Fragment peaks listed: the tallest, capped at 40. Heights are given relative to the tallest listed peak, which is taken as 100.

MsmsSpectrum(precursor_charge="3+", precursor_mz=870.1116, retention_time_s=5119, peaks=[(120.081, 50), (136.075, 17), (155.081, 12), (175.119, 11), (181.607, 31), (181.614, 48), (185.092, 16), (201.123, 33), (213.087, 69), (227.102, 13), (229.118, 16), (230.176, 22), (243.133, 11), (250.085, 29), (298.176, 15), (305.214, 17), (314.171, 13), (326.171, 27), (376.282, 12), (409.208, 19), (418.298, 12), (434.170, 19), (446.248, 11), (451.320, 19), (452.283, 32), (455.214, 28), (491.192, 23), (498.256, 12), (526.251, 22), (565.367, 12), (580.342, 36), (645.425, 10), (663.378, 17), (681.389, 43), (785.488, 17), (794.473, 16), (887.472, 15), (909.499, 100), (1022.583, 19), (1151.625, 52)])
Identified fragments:
| m/z | ion |
|---|---|
| 909.50 | b5 |
| 213.09 | internal PD |
| 1151.63 | b7 |
| 120.08 | immonium F |
| 681.39 | b3 |
| 580.34 | b2 |
| 201.12 | internal LS |
| 452.28 | b1 |
| 250.09 | y2 |
| 455.21 | internal DIEP |
| 326.17 | internal PDI |
| 491.19 | y5 |
| 526.25 | internal PDIEA |
| 1022.58 | b6 |
| 434.17 | y4 |
| 305.21 | intact tag |
| 663.38 | b3-H2O |
| 794.47 | b4 |
| 229.12 | internal ID |
| 185.09 | internal PS |
| 314.17 | internal IEA |
| 227.10 | internal EP |
| 155.08 | internal GP |
| 243.13 | internal IE |
Best match: [TMTpro]-FQTIDIEPDIEALLSQGPSC[Carbamidomethyl]A
Chance of being right: 99%
Competing matches: -
Formula: C108[13C]7H183N25[15N]2O39S
Calculated monoisotopic mass: 2607.3063 Da
Source protein: Glutathione peroxidase 1 (GPX1, P07203)
Organism: Homo sapiens

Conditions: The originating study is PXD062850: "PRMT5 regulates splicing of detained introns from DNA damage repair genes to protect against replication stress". The origin of the sample is Homo sapiens. Sample details: material: Merkel cell carcinoma cells. Enzyme: trypsin. Instrument: Orbitrap Eclipse (fragmentation by HCD).